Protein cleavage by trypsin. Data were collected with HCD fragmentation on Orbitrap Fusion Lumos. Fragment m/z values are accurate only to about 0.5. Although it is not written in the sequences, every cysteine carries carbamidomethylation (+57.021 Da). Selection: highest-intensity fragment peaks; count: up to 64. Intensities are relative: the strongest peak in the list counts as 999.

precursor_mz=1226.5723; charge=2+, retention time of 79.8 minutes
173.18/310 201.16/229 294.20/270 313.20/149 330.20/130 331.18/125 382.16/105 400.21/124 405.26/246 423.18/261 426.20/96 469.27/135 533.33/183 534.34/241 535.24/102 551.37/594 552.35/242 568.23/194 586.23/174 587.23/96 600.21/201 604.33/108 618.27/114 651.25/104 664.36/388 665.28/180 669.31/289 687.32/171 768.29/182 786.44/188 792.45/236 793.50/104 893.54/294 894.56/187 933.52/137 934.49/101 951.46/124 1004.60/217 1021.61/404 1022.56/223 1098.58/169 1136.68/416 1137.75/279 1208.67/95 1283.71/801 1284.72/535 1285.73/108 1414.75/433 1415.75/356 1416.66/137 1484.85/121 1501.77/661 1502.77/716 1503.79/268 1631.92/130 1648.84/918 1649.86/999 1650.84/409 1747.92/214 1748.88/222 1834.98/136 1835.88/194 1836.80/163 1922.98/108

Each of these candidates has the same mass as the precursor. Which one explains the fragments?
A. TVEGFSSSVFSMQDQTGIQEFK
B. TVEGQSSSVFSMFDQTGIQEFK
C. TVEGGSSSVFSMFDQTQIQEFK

Final answer: C, TVEGGSSSVFSMFDQTQIQEFK.

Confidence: very high
Peak labels:
- y13 13C, 1649.86
- y13, 1648.84
- y10, 1283.71
- y12 13C, 1502.77
- y12, 1501.77
- y4, 551.37
- y10 13C, 1284.72
- y11, 1414.75
- y9, 1136.68
- y8, 1021.61
- y5, 664.36
- y11 13C, 1415.75
- a2, 173.18
- y7, 893.54
- y9 13C, 1137.75
- y2, 294.20
- y3, 423.18
- y3-H2O, 405.26
- y4 13C, 552.35
- y4-NH3, 534.34
- y6, 792.45
- b2, 201.16
- y8 13C, 1022.56
- y14 13C, 1748.88
- y8-NH3, 1004.60
- y14, 1747.92
- b7-H2O, 600.21
- b9-H2O, 786.44
- y7 13C, 894.56
- y4-H2O, 533.33
- y5 13C, 665.28
- b8-H2O, 687.32
- b3-NH3, 313.20
- b10-H2O, 933.52
- y15, 1834.98
- b3, 330.20
- b10, 951.46
- b7, 618.27
- y6 13C, 793.50
- y4-NH3 13C, 535.24
- b10-H2O 13C, 934.49
- b5-H2O, 426.20